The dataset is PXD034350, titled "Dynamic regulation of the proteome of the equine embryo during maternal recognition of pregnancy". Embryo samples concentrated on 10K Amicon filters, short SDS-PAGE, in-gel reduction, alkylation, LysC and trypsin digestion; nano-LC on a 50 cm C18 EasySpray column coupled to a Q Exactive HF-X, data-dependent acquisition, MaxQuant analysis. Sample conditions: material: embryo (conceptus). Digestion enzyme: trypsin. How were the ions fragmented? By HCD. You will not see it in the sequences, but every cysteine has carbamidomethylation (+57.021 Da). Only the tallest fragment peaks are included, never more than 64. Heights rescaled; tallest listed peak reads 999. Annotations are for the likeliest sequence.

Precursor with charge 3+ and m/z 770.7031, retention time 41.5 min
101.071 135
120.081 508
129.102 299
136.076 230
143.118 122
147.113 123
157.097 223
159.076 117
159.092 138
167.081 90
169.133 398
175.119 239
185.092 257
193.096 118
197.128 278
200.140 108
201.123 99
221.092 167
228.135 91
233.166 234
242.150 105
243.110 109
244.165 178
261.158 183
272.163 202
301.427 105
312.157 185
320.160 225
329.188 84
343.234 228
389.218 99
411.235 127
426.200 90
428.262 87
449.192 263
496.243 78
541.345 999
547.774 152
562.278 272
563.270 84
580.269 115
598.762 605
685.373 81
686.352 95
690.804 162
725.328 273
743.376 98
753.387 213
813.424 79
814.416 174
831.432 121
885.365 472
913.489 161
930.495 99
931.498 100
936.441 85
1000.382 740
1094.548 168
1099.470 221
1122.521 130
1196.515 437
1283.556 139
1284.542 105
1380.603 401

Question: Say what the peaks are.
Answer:
101.071	imm(Q)
120.081	imm(F)
136.076	imm(Y)
157.097	internal-PS-CO
167.081	internal-PS-H2O
169.133	internal-VP-CO
175.119	y1
185.092	internal-PS
197.128	internal-VP
201.123	internal-SL
228.135	internal-GAV
233.166	a2
242.150	internal-LQ
243.110	internal-QN
261.158	b2
312.157	internal-PVD
389.218	b3
449.192	y3
496.243	internal-PSPVD
562.278	y4
598.762	y9^2+
685.373	b6-H2O
686.352	b6-NH3
690.804	y11^2+
725.328	y5
743.376	b7-NH3
813.424	b8-H2O
814.416	b8-NH3
831.432	b8
885.365	y6
913.489	b9-NH3
930.495	b9
931.498	b9 M+1
1000.382	y7
1099.470	y8
1196.515	y9
1283.556	y10
1380.603	y11

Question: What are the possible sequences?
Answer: FLQNSLGAVPSPVDCYLCNR
P(correct): 99%

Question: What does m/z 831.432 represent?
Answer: The annotation at m/z 831.432 is b8, which stands for the first 8 residues (FLQNSLGA), charge 1+.

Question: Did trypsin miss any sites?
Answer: No.

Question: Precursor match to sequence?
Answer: Since the calculated m/z is 770.7050, the error works out to -2.5 ppm.

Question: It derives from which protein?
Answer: Cystathionine gamma-lyase (CTH, A0A9L0R180), residues 265 to 284 (not unique: other genes encoding it, 1).